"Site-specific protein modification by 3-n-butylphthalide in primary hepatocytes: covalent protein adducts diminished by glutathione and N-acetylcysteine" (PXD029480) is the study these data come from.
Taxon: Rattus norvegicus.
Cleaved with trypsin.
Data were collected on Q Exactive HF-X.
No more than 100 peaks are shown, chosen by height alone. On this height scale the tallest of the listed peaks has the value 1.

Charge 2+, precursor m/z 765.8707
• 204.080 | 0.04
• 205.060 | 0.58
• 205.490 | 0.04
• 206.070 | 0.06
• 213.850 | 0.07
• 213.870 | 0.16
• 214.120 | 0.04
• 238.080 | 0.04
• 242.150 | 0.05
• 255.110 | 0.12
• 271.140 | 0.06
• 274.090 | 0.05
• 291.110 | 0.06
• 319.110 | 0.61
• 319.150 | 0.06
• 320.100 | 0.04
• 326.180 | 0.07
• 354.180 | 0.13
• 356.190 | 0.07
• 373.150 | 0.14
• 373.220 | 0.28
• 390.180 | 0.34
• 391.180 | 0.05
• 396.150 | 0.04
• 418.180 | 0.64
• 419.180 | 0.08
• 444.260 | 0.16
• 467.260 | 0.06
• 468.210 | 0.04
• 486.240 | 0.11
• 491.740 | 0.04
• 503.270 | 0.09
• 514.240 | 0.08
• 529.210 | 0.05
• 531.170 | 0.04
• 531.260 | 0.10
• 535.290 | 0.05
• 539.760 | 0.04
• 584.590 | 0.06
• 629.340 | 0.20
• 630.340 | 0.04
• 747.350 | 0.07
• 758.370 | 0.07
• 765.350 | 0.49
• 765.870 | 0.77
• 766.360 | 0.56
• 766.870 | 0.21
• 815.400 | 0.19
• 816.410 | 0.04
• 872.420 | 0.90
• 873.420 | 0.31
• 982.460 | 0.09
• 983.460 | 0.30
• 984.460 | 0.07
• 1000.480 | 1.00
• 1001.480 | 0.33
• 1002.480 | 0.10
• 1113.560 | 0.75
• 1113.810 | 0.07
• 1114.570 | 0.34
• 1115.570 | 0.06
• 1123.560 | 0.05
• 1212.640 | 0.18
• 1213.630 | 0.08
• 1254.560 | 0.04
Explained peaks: internal NV = 214.120 | internal IQ = 242.150 | b(3)-CH4SO = 255.110 | internal GNV = 271.140 | a(3) = 291.110 | b(3) = 319.110 | b(4)-CH4SO = 354.180 | y(3)-NH3 = 356.190 | y(3) = 373.220 | a(4) = 390.180 | a(4) iso1 = 391.180 | b(4) = 418.180 | b(4) iso1 = 419.180 | y(4) = 444.260 | b(5)-CH4SO = 467.260 | y(10)-H2O^2 = 491.740 | b(5)-NH3 = 514.240 | b(5) = 531.260 | y(6) = 629.340 | y(6) iso1 = 630.340 | y(7) = 758.370 | prec^2 = 765.870 | y(8) = 815.400 | y(8) iso1 = 816.410 | y(9) = 872.420 | y(9) iso1 = 873.420 | y(10)-H2O = 982.460 | y(10)-NH3 = 983.460 | y(10)-NH3 iso1 = 984.460 | y(10) = 1000.480 | y(10) iso1 = 1001.480 | y(10) iso2 = 1002.480 | y(11) = 1113.560 | y(11) iso1 = 1114.570 | y(11) iso2 = 1115.570 | y(12) = 1212.640
Proposed peptide: M[+15.9949]GNVIQGGEGQAPTR
Estimated probability: 0.99
Elemental formula: C61H103N21O23S | Calculated mass: 1529.7256 Da | Matched intensity: 72% | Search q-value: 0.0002 | Protein match: Acetyl-CoA acetyltransferase, mitochondrial (Acat1, P17764) | Observed mass: 1529.727 Da | Residues the ladder does not order: M1-N3, G10-Q11, P13-R15